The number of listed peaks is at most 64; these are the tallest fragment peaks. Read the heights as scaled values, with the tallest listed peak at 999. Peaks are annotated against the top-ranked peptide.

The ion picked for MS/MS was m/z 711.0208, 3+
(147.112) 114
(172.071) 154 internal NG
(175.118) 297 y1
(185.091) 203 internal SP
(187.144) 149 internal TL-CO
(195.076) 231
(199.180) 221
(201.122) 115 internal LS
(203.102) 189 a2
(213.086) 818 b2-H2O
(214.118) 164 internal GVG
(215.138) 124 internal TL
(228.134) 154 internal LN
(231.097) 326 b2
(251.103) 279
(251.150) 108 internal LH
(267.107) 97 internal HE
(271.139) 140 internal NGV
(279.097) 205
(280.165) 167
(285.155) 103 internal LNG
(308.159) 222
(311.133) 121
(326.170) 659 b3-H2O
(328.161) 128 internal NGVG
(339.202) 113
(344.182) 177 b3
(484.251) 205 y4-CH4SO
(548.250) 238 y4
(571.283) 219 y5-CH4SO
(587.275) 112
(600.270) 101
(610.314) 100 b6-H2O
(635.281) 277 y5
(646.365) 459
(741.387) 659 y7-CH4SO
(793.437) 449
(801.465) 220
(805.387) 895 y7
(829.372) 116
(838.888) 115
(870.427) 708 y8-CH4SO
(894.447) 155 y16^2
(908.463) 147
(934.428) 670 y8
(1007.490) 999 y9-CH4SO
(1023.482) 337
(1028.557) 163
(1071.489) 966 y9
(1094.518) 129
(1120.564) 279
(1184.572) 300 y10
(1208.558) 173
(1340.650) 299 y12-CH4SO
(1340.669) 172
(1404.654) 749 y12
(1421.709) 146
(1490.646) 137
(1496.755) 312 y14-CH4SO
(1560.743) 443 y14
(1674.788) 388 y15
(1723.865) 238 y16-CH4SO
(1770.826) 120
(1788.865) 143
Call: ETLLNGVGYLHEGLSPM[Oxidation]ER - 0.99
Modified residues: oxidation on M17
Precursor error: -0.5 ppm
Matched intensity: 71%
Bond coverage: 12 of 18
Species: Homo sapiens
Neutral mass: 2130.041 Da

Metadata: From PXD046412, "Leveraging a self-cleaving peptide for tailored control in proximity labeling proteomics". The specimen is from Homo sapiens. The study tests a T2A self-cleaving peptide and a non-cleavable mutant as matched controls for TurboID proximity labeling, so that the protein of interest is present in both experimental and control setups. It is applied to find interactors of the glucocorticoid receptor and the SARS-CoV-2 nucleocapsid and NSP7 proteins in doxycycline-inducible human cells. Proteins were digested with trypsin. Data acquired on Q Exactive HF. Note that fragments of known charge are reported as if singly charged.